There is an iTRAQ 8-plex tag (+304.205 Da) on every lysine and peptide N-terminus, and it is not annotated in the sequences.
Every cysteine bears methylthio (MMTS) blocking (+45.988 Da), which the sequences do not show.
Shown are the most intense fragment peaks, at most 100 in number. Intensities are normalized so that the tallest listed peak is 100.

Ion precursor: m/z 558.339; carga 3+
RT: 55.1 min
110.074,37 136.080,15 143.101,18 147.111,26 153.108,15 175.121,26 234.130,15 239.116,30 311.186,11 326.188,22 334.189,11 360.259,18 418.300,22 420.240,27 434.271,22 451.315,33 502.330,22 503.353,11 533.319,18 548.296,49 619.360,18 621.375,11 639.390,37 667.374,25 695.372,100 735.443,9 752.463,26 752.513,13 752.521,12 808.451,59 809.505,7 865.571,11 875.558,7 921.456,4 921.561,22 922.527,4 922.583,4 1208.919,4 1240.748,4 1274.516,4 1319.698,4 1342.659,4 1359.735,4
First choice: EGGFLLLHTLLR 99%
Modified residues: only the fixed ones
Calculated monoisotopic mass: 1671.9979 Da
Matched intensity: 48%
Bond coverage: 7 of 11
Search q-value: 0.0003
Organism: Homo sapiens
Identified fragments: 695.372 b4, 808.451 b5, 548.296 b3, 639.390 y5, 239.116 int. HT, 752.463 y6, 175.121 y1, 667.374 a4, 502.330 y4, 621.375 y5-H2O, 865.571 y7, 735.443 y6-NH3

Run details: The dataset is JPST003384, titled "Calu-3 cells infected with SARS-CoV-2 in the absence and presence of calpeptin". Biological source: Homo sapiens. Sample conditions: strain: Calu-3; material: cells. The protease here was trypsin. MS used: TripleTOF 5600.